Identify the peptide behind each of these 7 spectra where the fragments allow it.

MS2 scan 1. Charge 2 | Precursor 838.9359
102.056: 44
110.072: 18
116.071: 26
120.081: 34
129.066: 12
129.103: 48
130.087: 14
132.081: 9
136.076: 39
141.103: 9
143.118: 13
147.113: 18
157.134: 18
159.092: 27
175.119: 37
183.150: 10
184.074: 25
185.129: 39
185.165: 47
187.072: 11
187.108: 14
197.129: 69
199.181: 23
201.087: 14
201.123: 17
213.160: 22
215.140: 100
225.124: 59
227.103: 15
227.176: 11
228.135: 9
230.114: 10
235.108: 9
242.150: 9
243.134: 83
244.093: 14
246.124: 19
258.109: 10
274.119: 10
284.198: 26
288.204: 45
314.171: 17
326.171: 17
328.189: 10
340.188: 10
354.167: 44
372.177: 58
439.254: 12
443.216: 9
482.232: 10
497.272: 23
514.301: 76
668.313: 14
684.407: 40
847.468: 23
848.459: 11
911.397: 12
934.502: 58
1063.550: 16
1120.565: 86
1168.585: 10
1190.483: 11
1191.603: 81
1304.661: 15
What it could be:
1) ELEIAGESYGLPELR selected as M+1, 0.99
Calculated monoisotopic mass: 1674.8465 Da
Measured neutral mass: 1675.857 Da (M+1 peak)
Peak annotations:
ion	m/z
y1	175.12
y2	288.20
y4	514.30
y6	684.41
y7	847.47
y8	934.50
y9	1063.55
y10	1120.57
y11	1191.60
b2	243.13
b3	372.18
y4-NH3	497.27
b2-H2O	225.12
b3-H2O	354.17
a1	102.06
a2	215.14
int. AG	129.07
int. IA-CO	157.13
int. IA	185.13
int. GE	187.07
int. PE	227.10
int. IAG	242.15
int. AGE	258.11
int. EIA	314.17
int. LPE	340.19
immonium Y	136.08

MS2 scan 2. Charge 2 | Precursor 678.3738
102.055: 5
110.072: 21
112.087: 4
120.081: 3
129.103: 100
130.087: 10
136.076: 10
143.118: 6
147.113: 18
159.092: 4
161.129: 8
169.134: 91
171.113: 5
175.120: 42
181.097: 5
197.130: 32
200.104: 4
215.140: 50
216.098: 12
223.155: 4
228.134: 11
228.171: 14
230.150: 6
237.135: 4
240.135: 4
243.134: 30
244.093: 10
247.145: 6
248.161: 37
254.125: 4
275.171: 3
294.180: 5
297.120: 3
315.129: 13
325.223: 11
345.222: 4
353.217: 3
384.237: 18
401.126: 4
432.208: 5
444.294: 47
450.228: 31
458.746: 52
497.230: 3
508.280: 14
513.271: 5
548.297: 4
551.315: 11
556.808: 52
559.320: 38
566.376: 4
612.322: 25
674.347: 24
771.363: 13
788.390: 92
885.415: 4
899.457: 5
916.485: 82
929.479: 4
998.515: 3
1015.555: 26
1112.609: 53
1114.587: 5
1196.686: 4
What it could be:
1) LEPVKNDDVAVR selected as M+1, 0.99
Calculated monoisotopic mass: 1353.7252 Da
Measured neutral mass: 1354.733 Da (M+1 peak)
Peak annotations:
ion	m/z
y1	175.12
y3	345.22
y4	444.29
y5	559.32
y6	674.35
y7	788.39
y8	916.49
y8^2+	458.75
y9	1015.56
y9^2+	508.28
y10	1112.61
y10^2+	556.81
b2	243.13
y7-NH3	771.36
y8-NH3	899.46
y8-NH3^2+	450.23
y10-NH3^2+	548.30
y11-H2O^2+	612.32
a2	215.14
int. VA-CO	143.12
int. PV-CO	169.13
int. VA	171.11
int. PV	197.13
int. VK	228.17
int. PVK	325.22
immonium E	102.06
immonium R-NH3	112.09

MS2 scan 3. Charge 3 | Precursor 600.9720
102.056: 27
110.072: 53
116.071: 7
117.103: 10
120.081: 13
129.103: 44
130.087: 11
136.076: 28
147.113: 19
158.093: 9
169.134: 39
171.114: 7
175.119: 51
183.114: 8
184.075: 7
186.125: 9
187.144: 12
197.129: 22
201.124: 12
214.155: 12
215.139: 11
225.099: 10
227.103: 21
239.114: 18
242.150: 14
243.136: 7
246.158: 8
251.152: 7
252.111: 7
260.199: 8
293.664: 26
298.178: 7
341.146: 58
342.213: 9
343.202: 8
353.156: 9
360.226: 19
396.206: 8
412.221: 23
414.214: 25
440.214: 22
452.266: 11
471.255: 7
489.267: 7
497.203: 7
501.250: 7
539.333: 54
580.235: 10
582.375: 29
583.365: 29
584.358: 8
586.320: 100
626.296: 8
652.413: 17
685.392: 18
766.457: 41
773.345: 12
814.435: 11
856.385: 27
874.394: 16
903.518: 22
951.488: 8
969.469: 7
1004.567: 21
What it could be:
1) YIHSE[+14.0157]ETLEVPENVK, 0.75
2) YIHSEE[+14.0157]TLEVPENVK, 0.10
Localization is not certain.
Measured neutral mass: 1799.894 Da
Peak annotations, taking the likeliest candidate:
ion	m/z
y1	147.11
y3	360.23
y4	489.27
y5	586.32
y5^2+	293.66
y6	685.39
y6^2+	343.20
y7	814.44
b3	414.21
b4	501.25
b6	773.35
b7	874.39
y1-H2O	129.10
y1-NH3	130.09
y3-H2O	342.21
y4-H2O	471.26
b3-H2O	396.21
b5-H2O	626.30
b7-H2O	856.39
b8-H2O	969.47
int. PEN	341.15
int. VPEN	440.21
int. HSE[+14.0157]E	497.20
immonium E	102.06
immonium H	110.07
immonium Y	136.08

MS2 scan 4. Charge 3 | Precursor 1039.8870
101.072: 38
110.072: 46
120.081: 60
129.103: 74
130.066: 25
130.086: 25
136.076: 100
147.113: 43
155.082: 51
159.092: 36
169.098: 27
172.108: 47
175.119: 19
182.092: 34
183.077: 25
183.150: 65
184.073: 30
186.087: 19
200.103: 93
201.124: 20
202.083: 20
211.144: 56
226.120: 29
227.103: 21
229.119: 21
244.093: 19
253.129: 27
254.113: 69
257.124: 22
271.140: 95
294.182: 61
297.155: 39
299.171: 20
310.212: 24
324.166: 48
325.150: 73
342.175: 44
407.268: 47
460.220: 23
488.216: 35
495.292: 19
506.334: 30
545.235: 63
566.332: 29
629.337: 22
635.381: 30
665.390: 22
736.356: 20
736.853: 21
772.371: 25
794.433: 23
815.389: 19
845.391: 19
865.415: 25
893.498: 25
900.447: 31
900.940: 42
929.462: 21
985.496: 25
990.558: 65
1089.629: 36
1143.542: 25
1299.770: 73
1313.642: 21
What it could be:
1) QAAAYGIGVAAHHGGQAWAPLVGQAVEVLFK selected as M+1, 0.85
2) something unlisted, 0.15
Calculated monoisotopic mass: 3115.6356 Da
Measured neutral mass: 3116.639 Da (M+1 peak)
Peak annotations:
ion	m/z
y1	147.11
y2	294.18
y3	407.27
y4	506.33
y5	635.38
y9	990.56
y10	1089.63
y12	1299.77
b2	200.10
b3	271.14
b4	342.18
y1-H2O	129.10
y1-NH3	130.09
b2-H2O	182.09
b2-NH3	183.08
b3-H2O	253.13
b3-NH3	254.11
b4-H2O	324.17
b4-NH3	325.15
b5-NH3	488.22
b6-NH3	545.24
b16-H2O^2+	736.36
b16-NH3^2+	736.85
b17-NH3^2+	772.37
b18-NH3^2+	865.42
b19-H2O^2+	900.45
b19-NH3^2+	900.94
a1	101.07
a2	172.11
int. AP	169.10
int. PL-CO	183.15
int. GQ	186.09
int. VE-CO	201.12
int. PL	211.14
int. VE	229.12
int. GQA	257.12
int. QAV	299.17
int. PLV	310.21
int. PLVGQ	495.29
int. PLVGQA	566.33
immonium H	110.07
immonium F	120.08
immonium Y	136.08
immonium W	159.09

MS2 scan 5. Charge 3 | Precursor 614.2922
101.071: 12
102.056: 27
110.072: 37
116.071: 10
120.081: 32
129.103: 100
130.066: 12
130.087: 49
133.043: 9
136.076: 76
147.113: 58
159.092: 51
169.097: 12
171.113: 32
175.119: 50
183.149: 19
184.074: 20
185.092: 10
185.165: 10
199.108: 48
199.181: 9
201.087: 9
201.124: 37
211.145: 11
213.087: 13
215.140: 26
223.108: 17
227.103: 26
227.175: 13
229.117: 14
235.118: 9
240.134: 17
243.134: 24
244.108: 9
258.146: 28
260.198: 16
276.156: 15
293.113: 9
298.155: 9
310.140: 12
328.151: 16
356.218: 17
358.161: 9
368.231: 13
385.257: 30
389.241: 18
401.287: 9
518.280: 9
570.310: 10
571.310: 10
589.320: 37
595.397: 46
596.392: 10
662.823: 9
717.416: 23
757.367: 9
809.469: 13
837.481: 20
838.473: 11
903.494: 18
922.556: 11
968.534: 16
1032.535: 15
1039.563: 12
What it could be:
1) TPETSYEEWKAELEK selected as M+1, 0.99
Calculated monoisotopic mass: 1838.8574 Da
Measured neutral mass: 1839.855 Da (M+1 peak)
Peak annotations:
ion	m/z
y1	147.11
y2	276.16
y3	389.24
y4	518.28
y5	589.32
y6	717.42
y7	903.49
y8	1032.54
y10^2+	662.82
b2	199.11
b3	328.15
y1-H2O	129.10
y1-NH3	130.09
y2-H2O	258.15
y2-NH3^2+	130.07
y5-H2O	571.31
b3-H2O	310.14
a2	171.11
immonium E	102.06
immonium Y	136.08
immonium W	159.09

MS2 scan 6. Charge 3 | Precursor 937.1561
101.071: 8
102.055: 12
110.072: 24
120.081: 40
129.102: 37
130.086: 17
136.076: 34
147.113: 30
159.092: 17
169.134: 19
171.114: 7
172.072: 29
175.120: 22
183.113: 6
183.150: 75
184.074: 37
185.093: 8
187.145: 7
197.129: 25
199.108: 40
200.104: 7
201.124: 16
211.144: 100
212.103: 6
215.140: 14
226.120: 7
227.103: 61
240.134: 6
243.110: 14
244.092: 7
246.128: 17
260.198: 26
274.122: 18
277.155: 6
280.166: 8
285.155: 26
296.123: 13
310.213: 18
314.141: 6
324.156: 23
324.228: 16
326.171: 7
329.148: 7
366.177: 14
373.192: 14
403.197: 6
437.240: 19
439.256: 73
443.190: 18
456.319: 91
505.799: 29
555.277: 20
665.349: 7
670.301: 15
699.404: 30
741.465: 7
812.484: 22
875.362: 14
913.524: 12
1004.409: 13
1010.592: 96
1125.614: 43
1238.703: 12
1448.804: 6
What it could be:
1) GNLYMNQAEIPEPLIDPTINEPVLK selected as M+1, 0.75
2) GNLYMN[+0.9840]QAEIPEPLIDPTINEPVLK, 0.10
3) something unlisted, 0.15
A deamidated peptide is hard to tell from a heavier isotope of the unmodified one.
Measured neutral mass: 2808.446 Da (M+1 peak)
Peak annotations, taking the likeliest candidate:
ion	m/z
y1	147.11
y2	260.20
y4	456.32
y6	699.40
y7	812.48
y9	1010.59
y9^2+	505.80
y10	1125.61
y11	1238.70
b2	172.07
b3	285.16
y1-H2O	129.10
y1-NH3	130.09
b8-NH3	875.36
b9-NH3	1004.41
int. PVL	310.21
int. PEP	324.16
int. PLI	324.23
int. IDP	326.17
int. QAE	329.15
int. IPEP	437.24
int. PLID	439.26
int. NQAE	443.19
int. PTINE	555.28
int. PEPLID	665.35
immonium Q	101.07
immonium E	102.06
immonium Y	136.08

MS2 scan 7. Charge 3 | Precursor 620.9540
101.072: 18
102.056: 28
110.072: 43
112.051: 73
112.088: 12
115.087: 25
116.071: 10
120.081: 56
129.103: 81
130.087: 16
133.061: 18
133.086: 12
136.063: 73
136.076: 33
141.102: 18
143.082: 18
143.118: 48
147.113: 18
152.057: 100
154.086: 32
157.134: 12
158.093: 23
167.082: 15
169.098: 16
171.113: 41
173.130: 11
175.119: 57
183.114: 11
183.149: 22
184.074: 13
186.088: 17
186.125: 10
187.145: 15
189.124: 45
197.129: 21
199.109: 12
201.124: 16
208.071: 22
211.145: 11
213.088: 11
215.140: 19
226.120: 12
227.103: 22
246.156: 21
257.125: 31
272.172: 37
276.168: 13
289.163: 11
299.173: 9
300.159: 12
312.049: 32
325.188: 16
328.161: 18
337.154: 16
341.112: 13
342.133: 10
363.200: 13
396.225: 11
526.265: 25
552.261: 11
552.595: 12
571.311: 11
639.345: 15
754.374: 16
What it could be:
1) QPQLS[+79.9663]ETEIDIYTSR selected as M+1, 0.50
2) QPQLSET[+79.9663]EIDIYTSR selected as M+1, 0.30
3) something unlisted, 0.20
Localization is not certain.
Measured neutral mass: 1859.840 Da (M+1 peak)
Peak annotations, taking the likeliest candidate:
ion	m/z
y1	175.12
y3	363.20
y4	526.27
y5	639.35
y6	754.37
b2	226.12
y1-NH3	158.09
b3-NH3	337.15
a1	101.07
immonium E	102.06
immonium R-NH3	112.09
immonium Y	136.08

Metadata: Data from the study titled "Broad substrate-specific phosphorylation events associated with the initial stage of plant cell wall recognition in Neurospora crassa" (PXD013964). Sample organism: Neurospora crassa. For digestion, trypsin was used. Instrument for these spectra: Q Exactive.